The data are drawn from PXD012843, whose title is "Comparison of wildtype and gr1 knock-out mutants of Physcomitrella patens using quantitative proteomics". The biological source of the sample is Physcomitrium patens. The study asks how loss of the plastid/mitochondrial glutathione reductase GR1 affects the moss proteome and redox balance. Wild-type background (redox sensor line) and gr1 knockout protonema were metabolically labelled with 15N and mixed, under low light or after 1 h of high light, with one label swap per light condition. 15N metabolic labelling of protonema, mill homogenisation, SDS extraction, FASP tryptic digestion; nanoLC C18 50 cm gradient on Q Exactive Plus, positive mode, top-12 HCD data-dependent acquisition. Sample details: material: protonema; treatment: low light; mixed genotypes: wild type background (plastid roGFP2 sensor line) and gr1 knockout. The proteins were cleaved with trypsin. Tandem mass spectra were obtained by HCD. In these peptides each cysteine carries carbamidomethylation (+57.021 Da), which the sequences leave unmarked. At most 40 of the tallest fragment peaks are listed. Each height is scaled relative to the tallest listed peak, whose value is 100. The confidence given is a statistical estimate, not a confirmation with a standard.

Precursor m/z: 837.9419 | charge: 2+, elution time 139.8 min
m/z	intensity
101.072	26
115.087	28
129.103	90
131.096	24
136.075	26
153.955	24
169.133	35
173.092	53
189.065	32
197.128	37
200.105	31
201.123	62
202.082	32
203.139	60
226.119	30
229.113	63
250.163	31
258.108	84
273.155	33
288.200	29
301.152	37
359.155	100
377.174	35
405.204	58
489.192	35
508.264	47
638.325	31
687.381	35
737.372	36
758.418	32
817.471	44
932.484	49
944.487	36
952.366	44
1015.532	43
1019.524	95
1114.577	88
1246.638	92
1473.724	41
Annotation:
mz,ion
202.082,b2
203.139,y2
258.108,internal AGE
359.155,internal TAAD
508.264,b10++
687.381,b6
758.418,b7
944.487,b9
1015.532,b10
1114.577,b11
Proposed sequence: SNKPFIAGEAVTAADLA (prob. 90%)
Molecular formula: C74H119N19O25
Theoretical neutral mass: 1673.8625 Da
Share of listed intensity explained: 31%
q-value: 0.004
Protein match: DHAR class glutathione S-transferase (DHAR1, K9Y386)
Protein positions: 205-221
Neutral mass: 1673.869 Da
Residues whose order the peaks leave open: S1-N2, K3-I6, G8-E9, T12-D15, L16-A17